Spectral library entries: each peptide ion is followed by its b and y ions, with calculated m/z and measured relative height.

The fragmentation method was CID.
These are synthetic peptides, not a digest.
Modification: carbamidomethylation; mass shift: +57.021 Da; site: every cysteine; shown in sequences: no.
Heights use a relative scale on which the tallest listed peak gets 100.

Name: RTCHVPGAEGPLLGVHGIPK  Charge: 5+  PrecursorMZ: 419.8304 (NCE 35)
147.11 1 y1
179.13 1 y3++
184.45 1 y5+++
207.64 1 y4++
217.47 1 y6+++
218.78 1 b5+++
244.17 4 y2
251.13 2 b6+++
258.16 1 b2
270.13 1 b7+++
274.17 5 y8+++
276.17 2 y5++
278.13 2 b4++
293.81 1 b8+++
311.87 1 y9+++
325.70 4 y6++
327.66 20 b5++
336.83 18 b9+++
344.22 99 y10+++
354.21 45 y7++
355.83 31 b10+++
357.25 4 y3
363.23 73 y11+++
376.19 2 b6++
388.19 12 b11+++
404.70 20 b7++
406.24 6 y12+++
410.76 100 y8++
414.27 9 y4
425.88 5 b12+++
429.92 1 y13+++
440.22 61 b8++
463.57 13 b13+++
467.30 37 y9++
481.28 28 y15+++
482.58 3 b14+++
504.74 68 b9++
514.30 1 y16+++
515.82 69 y10++
533.25 100 b10++
544.33 44 y11++
551.33 3 y5
555.25 3 b4
580.30 3 b17+++
581.77 3 b11++
613.33 1 y18+++
617.99 1 b18+++
638.32 22 b12++
644.37 1 y13++
650.34 1 b19+++
650.40 1 y6
654.31 7 b5
672.89 1 y14++
707.42 2 y7
721.41 1 y15++
723.37 1 b14++
751.37 1 b6
770.95 1 y16++
808.39 1 b7
820.50 1 y8
879.43 1 b8
933.59 1 y9

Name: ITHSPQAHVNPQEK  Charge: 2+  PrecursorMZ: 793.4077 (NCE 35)
276.16 50 y2
352.20 17 b3
368.19 5 b7++
404.21 5 y3
426.22 11 y7++
439.23 14 b4
486.26 12 b9++
501.27 37 y4
525.77 23 y9++
536.28 8 b5
543.28 15 b10++
574.30 5 y10++
615.31 7 y5
617.81 20 y11++
664.34 44 b6
686.34 28 y12++
714.38 20 y6
720.35 100 b13++
735.38 55 b7
736.87 58 y13++
851.44 19 y7
872.44 25 b8
1050.53 14 y9
1085.55 84 b10
1147.59 8 y10
1182.60 6 b11
1234.62 3 y11
1310.66 65 b12
1371.68 6 y12
1439.70 64 b13

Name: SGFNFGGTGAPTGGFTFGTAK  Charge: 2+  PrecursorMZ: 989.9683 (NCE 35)
292.13 1 b3
319.20 1 y3
376.22 3 y4
406.17 1 b4
523.29 3 y5
542.28 1 y11++
553.24 4 b5
577.80 1 y12++
606.31 1 y13++
610.26 1 b6
624.34 5 y6
667.28 1 b7
685.34 1 y15++
713.85 1 y16++
768.33 2 b8
771.40 2 y7
787.39 2 y17++
825.35 1 b9
828.43 3 y8
844.41 6 y18++
885.45 8 y9
896.39 13 b10
993.44 1 b11
1083.55 100 y11
1094.49 2 b12
1151.51 1 b13
1154.58 10 y12
1208.53 1 b14
1211.61 25 y13
1312.65 7 y14
1355.60 2 b15
1369.67 8 y15
1426.70 18 y16
1456.65 2 b16
1573.76 4 y17
1603.72 2 b17
1660.74 1 b18
1687.81 1 y18
1761.79 1 b19
1832.82 1 b20
1834.88 1 y19

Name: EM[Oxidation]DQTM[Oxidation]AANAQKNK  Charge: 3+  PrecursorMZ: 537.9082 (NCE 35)
195.13 5 y3++
259.16 23 y4++
261.16 4 y2
277.09 1 b2
351.70 3 y6++
387.22 7 y7++
389.25 2 y3
392.11 1 b3
422.74 15 y8++
496.25 7 y9++
520.17 96 b4
546.78 36 y10++
588.35 1 y5
610.81 17 y11++
621.22 2 b5
668.32 100 y12++
676.28 3 b12++
702.39 1 y6
733.31 7 b13++
910.33 1 b8
1024.37 1 b9

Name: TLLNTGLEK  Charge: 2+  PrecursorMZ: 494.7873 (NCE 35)
147.11 1 y1
215.14 27 b2
274.16 1 y5++
276.16 1 y2
328.22 5 b3
331.18 1 y6++
387.72 5 y7++
389.24 1 y3
442.27 2 b4
444.26 2 y8++
446.26 3 y4
543.31 1 b5
547.31 5 y5
600.34 1 b6
661.35 24 y6
713.42 1 b7
774.44 100 y7
842.46 1 b8
887.52 1 y8